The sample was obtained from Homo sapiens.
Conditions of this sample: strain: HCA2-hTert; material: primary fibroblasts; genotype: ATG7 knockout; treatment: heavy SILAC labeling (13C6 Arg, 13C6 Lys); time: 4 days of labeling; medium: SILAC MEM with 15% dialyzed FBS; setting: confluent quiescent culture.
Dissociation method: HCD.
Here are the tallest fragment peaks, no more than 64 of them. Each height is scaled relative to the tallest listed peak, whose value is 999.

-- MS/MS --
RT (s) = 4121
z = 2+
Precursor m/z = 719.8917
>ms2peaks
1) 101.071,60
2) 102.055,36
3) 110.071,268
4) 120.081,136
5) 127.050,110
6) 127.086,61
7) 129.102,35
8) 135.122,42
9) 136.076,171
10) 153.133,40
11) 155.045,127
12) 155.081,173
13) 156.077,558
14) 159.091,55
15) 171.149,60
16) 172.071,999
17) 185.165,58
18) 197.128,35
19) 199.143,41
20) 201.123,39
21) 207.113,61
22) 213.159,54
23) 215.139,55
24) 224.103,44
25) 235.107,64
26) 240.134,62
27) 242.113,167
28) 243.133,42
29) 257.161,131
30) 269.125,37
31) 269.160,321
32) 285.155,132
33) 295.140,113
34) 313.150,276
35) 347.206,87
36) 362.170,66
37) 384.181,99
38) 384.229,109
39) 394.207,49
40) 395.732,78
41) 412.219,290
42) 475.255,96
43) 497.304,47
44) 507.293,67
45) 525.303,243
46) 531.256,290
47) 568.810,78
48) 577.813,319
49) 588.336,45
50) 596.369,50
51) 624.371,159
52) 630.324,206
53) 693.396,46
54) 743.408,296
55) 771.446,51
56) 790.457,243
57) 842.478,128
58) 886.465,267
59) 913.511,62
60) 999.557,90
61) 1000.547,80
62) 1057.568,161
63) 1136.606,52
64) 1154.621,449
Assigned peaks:
  156.077 y1 +H
  269.160 y2 +I
  531.256 y4 +FD
  630.324 y5 +V
  743.408 y6 +L
  842.478 y7 +V
  913.511 y8 +A
  1000.547 y9 +S
  1057.568 y10 +G
  1154.621 y11 +P
  577.813 y11^2
  172.071 b2 +GN
  285.155 b3 +I
  1136.606 y11-18
  568.810 y11-18^2
  155.045 b2-17
  257.161 a3
  127.086 int. PG-28
  155.081 int. PG
  185.165 int. VL-28
  213.159 int. VL
  224.103 int. PGS-18
  242.113 int. PGS
  313.150 int. PGSA
  362.170 int. VFD
  412.219 int. PGSAV
  475.255 int. LVFD
  525.303 int. PGSAVL
  110.071 immonium H
  120.081 immonium F
Candidates, best first: {"GNIPGSAVLVFDIH": "near certain"}
PTMs: none; Elemental formula: C66H103N17O19; Monoisotopic mass: 1437.7616 Da; Precursor error: +5.0 ppm; Share of listed intensity explained: 70%; Backbone bonds with an ion: 11 of 13; Taxon: Homo sapiens; Residues the ladder does not order: G1-N2, F11-D12